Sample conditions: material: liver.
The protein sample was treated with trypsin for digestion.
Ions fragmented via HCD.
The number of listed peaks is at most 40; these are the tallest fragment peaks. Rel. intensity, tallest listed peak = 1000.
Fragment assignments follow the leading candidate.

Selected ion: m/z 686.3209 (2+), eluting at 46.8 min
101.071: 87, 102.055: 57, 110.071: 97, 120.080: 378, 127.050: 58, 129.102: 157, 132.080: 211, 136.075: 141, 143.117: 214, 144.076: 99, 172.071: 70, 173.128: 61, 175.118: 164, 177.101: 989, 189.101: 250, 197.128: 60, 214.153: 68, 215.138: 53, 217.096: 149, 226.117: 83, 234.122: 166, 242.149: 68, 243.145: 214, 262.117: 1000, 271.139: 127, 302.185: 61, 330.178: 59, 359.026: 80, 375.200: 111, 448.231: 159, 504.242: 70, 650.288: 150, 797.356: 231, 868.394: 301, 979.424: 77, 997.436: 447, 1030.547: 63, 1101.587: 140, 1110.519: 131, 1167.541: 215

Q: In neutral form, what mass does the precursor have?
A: 1370.627 Da, which is the difference m/z − 1.00728 multiplied by 2.

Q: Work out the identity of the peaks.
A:
ion	m/z
y1 +R	175.12
y3 +C(cam)L	448.23
y5 +SD	650.29
y6 +F	797.36
y7 +A	868.39
y8 +E	997.44
y9 +I	1110.52
y10 +G	1167.54
b2 +(cam)-FG	262.12
b3 +I	375.20
b4 +E	504.24
y8-H2O	979.42
a1	177.10
a2	234.12
immonium E	102.06
immonium F	120.08

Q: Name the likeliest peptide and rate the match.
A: (cam)-FGIEAFSDC(cam)LR [good]

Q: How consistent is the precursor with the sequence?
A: The m/z calculates to 686.3217, so the error is -1.2 ppm.

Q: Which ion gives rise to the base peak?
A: That peak, m/z 262.117, is b2: the first 2 residues (FG), charge 1+.

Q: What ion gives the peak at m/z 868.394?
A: m/z 868.394, ion y7, the last 7 residues (AFSDCLR), charge 1+.

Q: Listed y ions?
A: y1, y3, y5, y6, y7, y8, y9 and y10.